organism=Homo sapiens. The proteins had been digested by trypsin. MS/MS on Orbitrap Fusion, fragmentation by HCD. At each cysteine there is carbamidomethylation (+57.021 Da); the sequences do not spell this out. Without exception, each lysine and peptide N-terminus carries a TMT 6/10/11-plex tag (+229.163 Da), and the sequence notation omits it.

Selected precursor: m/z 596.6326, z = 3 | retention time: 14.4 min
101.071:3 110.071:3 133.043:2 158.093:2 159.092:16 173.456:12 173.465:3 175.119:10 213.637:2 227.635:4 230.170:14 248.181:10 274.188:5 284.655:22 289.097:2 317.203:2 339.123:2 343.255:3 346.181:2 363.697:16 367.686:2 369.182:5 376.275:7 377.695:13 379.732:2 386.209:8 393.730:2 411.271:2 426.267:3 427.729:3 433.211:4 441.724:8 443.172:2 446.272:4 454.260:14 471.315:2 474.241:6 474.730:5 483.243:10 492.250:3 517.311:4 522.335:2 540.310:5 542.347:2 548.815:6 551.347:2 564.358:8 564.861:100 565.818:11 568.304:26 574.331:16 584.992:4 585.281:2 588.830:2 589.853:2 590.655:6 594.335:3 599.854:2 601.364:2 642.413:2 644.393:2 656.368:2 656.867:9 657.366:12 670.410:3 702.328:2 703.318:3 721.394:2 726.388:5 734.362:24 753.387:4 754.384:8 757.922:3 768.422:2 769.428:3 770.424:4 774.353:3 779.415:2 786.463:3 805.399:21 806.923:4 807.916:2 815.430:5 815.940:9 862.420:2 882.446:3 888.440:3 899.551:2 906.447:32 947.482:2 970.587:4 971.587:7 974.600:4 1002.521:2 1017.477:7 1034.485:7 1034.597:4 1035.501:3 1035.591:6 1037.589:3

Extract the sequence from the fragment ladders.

In neutral form, the 3+ precursor at m/z 596.6326 has a mass of 1786.876 Da.

From a start of water plus a proton (19.018), the y ions read from the C-terminal end:
y1 175.119: +156.101 = R
y2 274.188: +99.069 = V
y4 446.272: +172.084 = a gap that may be A + T (this step gives no order)
y5 517.311: +71.039 = A
y6 574.331: +57.020 = G
y7 734.362: +160.031 = C(+57.02)
y8 805.399: +71.037 = A
y9 906.447: +101.048 = T
Last y ion to MH+: 881.44 = a gap of unknown composition

The b ions, taken from the N-terminus, build up from a proton (1.007):
b1 317.203: +316.196 = S with the terminal +229.16
b2 454.260: +137.057 = H
b3 568.304: +114.044 = N
b4 754.384: +186.080 = W
b5 882.446: +128.062 = Q

Putting the steps together: SHNWQTACGA<gap 172.084>VR. This is not a full sequence.

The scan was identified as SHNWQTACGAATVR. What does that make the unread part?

172.084 = AT (calculated 172.085)
The peptide's calculated mass is 1786.874 Da.

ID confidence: firm, 99%
Assigned peaks:
mz,ion
101.071,Q immonium
110.071,H immonium
133.043,C(cam) immonium
158.093,y1-NH3+
159.092,W immonium
175.119,y1+
227.635,b2++
230.170,intact tag
274.188,y2+
284.655,b3++
289.097,internal ACG
317.203,b1+
367.686,y7++
369.182,b4-NH3++
377.695,b4++
426.267,a2+
433.211,b5-NH3++
441.724,b5++
446.272,y4+
454.260,b2+
483.243,b6-H2O++
492.250,b6++
517.311,y5+
540.310,a3+
568.304,b3+
574.331,y6+
726.388,a4+
734.362,y7+
754.384,b4+
805.399,y8+
882.446,b5+
888.440,y9-H2O+
906.447,y9+
1017.477,y10-NH3+